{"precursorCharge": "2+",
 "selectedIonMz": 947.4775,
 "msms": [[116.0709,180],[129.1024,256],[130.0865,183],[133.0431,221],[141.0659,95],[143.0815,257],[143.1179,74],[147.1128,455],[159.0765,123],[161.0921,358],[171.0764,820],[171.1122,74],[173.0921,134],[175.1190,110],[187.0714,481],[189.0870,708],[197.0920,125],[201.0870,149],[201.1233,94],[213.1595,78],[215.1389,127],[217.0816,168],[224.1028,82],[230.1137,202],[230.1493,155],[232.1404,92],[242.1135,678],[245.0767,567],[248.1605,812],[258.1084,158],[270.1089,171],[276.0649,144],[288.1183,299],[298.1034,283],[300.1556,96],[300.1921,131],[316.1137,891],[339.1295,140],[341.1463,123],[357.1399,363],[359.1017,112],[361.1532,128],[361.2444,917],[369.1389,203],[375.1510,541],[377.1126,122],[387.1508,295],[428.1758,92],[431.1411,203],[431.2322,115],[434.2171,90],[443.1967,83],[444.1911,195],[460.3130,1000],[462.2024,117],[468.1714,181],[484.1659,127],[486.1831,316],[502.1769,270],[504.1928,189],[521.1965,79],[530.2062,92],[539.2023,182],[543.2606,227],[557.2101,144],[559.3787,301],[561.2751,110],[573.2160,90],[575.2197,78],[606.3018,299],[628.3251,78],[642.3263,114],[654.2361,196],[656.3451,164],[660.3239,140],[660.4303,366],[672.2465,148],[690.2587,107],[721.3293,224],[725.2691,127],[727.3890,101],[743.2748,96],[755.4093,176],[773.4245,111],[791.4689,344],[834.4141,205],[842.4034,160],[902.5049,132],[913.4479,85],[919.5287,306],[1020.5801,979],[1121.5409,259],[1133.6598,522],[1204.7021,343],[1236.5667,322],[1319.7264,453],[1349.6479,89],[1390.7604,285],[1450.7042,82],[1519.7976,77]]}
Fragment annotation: 460.3130 (y4), 1020.5801 (y9), 361.2444 (y3), 316.1137 (internal-ADE), 171.0764 (b2-H2O), 248.1605 (y2), 189.0870 (b2), 242.1135 (b3-H2O), 245.0767 (internal-DE), 375.1510 (b4), 1133.6598 (y10), 187.0714 (internal-AD), 147.1128 (y1), 1319.7264 (y12), 660.4303 (y6), 357.1399 (b4-H2O), 161.0921 (a2), 791.4689 (y7), 1204.7021 (y11), 486.1831 (b5-H2O), 919.5287 (y8), 559.3787 (y5), 288.1183 (internal-TAD), 387.1508 (internal-ADEA), 1390.7604 (y13), 298.1034 (internal-ADE-H2O), 129.1024 (y1-H2O), 431.1411 (internal-DEAD), 230.1137 (internal-TQ), 504.1928 (b5), 130.0865 (y1-NH3), 270.1089 (internal-TAD-H2O), 217.0816 (internal-DE-CO), 258.1084 (internal-ADA), 230.1493 (y2-H2O), 201.0870 (internal-EA), 672.2465 (b7-H2O), 173.0921 (internal-TA), 902.5049 (y8-NH3), 300.1921 (internal-TVV), 361.1532 (internal-TQM), 215.1389 (internal-LT), 159.0765 (internal-AD-CO), 462.2024 (internal-TQMT), 431.2322 (internal-MTVV), 690.2587 (b7), 300.1556 (internal-DAL), 201.1233 (internal-TV), 213.1595 (internal-VL), 1519.7976 (y14)
Putative peptide: STADEADALTQMTVVLTK
Match confidence: almost certain, 99%
Mods: none | Formula: C79H136N20O31S | Mass error: +0.2 ppm | Explained intensity: 70% | Bond coverage: 15 of 17 | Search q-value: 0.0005 | Precursor neutral mass: 1892.940 Da | Residues the ladder does not order: S1-T2, A3-D4

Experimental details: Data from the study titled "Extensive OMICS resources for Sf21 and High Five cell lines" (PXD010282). The study's record names Spodoptera frugiperda and Trichoplusia ni. Experimental condition: strain: Sf21; material: cells; extract: tryptic peptides, high pH reversed-phase prefractionated; method: MaxQuant Andromeda peak list, HCD FTMS. The peptides come from proteins digested with trypsin. Charge deconvolution was applied to those fragments whose charge was readable.